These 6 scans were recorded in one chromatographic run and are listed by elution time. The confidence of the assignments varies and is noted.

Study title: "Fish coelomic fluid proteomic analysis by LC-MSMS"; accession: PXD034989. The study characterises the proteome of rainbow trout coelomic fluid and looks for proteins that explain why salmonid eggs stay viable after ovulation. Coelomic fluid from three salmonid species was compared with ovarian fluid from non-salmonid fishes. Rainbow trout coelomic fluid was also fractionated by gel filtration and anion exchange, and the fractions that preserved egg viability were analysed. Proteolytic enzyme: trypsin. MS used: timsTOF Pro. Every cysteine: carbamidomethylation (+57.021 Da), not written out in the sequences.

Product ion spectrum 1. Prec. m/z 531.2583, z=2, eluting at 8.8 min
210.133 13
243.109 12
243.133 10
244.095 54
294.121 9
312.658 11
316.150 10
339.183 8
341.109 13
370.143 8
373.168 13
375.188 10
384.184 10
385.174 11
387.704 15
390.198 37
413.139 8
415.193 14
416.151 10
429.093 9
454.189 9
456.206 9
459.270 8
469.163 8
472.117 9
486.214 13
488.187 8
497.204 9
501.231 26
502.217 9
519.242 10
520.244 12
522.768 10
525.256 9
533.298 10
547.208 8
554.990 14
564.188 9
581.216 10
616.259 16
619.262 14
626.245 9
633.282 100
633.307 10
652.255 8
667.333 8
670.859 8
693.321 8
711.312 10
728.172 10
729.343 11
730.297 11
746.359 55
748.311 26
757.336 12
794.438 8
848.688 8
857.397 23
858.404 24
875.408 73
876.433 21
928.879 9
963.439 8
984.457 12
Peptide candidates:
  SVEINENEK 0.95
Intensity explained: 41%
Backbone bonds with an ion: 5 of 8
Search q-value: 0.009
Observed mass: 1060.502 Da
Peak identities:
316.15 → b3
373.17 → y3-NH3
390.20 → y3
501.23 → y4-H2O
502.22 → y4-NH3
519.24 → y4
616.26 → y5-NH3
633.28 → y5
729.34 → y6-NH3
746.36 → y6
857.40 → y7-H2O
858.40 → y7-H2O isotope
875.41 → y7

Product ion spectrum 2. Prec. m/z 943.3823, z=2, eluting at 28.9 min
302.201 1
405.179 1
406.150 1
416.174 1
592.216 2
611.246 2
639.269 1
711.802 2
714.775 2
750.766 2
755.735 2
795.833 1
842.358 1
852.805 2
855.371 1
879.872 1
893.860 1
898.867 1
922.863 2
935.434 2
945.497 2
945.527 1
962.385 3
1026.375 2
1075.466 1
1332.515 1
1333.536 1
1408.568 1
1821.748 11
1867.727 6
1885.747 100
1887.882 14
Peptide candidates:
  GFCTGSHINADDGMEM(+15.99)K 0.40
  GFCTGSHINADDGM(+15.99)EMK 0.15
The peaks do not settle the modification site.
Observed mass: 1884.750 Da
Peak identities for the leading candidate:
405.18 → y3-H2O
592.22 → b6-H2O
611.25 → y5
842.36 → b8-H2O
962.39 → y9-CH4SO
1026.38 → y9
1075.47 → y10-CH4SO
1332.52 → b13
1885.75 → prec

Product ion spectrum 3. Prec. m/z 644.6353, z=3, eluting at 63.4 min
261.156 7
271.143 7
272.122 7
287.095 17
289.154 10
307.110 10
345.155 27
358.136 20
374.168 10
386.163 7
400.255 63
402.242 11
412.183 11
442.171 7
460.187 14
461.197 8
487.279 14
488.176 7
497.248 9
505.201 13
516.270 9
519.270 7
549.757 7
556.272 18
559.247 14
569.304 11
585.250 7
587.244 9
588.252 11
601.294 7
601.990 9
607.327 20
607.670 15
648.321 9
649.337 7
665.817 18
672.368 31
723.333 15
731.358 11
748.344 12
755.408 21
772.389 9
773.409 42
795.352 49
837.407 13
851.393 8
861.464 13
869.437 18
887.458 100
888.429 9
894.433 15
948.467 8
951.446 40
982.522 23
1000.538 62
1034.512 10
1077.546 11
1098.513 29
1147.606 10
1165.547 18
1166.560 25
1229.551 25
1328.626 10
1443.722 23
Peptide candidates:
  VDGNAFVMFGVM(+15.99)EDEKK 0.99
Intensity explained: 25%
Backbone bonds with an ion: 10 of 16
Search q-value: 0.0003
Observed mass: 1930.884 Da
Peak identities:
272.12 → b3
386.16 → b4
519.27 → y4
549.76 → y9++
587.24 → b6-NH3
648.32 → y5
731.36 → y6-CH4SO
795.35 → y6
894.43 → y7
951.45 → y8
1034.51 → y9-CH4SO
1098.51 → y9
1165.55 → y10-CH4SO
1166.56 → y10-CH4SO isotope
1229.55 → y10
1328.63 → y11

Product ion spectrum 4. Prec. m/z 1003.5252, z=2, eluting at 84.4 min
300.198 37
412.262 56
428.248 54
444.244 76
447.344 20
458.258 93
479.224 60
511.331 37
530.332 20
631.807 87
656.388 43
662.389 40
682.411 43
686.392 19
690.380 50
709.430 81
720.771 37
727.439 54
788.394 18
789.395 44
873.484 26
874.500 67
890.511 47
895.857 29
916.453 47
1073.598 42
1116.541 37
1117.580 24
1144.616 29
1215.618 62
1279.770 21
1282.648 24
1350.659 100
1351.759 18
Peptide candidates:
  TVVSGLVAYLSQEQLQDR 0.75
Observed mass: 2005.036 Da
Peak identities:
300.20 → b3
444.24 → b5
631.81 → y10-NH3++
656.39 → b7
709.43 → b8-H2O
727.44 → b8
788.39 → y6
890.51 → b9
916.45 → y7
1350.66 → y11

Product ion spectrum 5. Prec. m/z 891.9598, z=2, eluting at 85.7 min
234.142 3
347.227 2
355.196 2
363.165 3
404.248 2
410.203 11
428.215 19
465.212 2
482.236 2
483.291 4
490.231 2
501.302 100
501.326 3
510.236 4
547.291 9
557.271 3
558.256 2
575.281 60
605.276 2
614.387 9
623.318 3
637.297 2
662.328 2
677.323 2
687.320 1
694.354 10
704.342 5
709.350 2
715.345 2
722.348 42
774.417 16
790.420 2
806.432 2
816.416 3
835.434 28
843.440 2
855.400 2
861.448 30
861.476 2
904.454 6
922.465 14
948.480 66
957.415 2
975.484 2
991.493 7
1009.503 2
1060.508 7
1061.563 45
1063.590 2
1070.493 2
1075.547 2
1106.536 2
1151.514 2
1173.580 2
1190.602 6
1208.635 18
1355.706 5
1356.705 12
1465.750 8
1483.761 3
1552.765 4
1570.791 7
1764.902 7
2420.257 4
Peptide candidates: no confident match
Observed mass: 1781.905 Da

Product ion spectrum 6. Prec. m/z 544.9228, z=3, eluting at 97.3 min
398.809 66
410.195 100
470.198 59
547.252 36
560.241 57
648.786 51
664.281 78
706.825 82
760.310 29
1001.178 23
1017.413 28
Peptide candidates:
  RNRSSAM(+15.99)SGSYWSK 0.45
Observed mass: 1631.747 Da
Peak identities:
410.20 → b7++
560.24 → y10++